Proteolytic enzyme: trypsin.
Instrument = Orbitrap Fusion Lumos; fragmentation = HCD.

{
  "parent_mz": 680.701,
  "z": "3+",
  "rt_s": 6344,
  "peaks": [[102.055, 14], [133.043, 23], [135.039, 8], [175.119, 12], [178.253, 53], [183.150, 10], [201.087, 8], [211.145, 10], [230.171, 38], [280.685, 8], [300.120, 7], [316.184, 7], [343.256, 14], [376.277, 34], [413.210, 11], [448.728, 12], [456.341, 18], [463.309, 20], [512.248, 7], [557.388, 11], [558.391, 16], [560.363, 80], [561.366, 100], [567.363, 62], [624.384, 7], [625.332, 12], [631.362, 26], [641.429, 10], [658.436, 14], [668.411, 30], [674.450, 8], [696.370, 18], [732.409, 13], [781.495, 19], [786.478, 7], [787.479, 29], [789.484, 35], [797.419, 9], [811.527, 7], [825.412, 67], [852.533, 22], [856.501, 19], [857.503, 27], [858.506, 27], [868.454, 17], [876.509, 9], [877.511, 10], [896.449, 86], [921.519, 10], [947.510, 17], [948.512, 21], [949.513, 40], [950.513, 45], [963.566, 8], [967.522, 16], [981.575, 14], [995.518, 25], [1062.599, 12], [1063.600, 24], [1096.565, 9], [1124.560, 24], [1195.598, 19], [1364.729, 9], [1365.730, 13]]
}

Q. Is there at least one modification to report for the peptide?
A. Yes, report oxidation on M17.

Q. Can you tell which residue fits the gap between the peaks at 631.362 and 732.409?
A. A difference of 101.047 is observed; it matches threonine (T), residue mass 101.048.

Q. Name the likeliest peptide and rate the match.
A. RPEELAEAVEALTPLVM(+15.99)R (confidence 90%); alternatively RPEELAEAVEALTP(+15.99)LVMR (confidence 5%)
Positional isomers that this scan does not fully resolve.

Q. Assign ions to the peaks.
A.
imm E	102.055
y1	175.119
y5^2+	316.184
b7^2+	413.210
b8^2+	448.728
b4	512.248
y5-64	567.363
b5	625.332
y5	631.362
y6-64	668.411
b6	696.370
y6	732.409
y7-64	781.495
a7	797.419
b7	825.412
y8-64	852.533
a8	868.454
b8	896.449
a9	967.522
y9-64	981.575
b9	995.518
a10	1096.565
b10	1124.560
b11	1195.598

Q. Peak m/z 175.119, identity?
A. That peak, m/z 175.119, is y1: the last residue (R), charge 1+.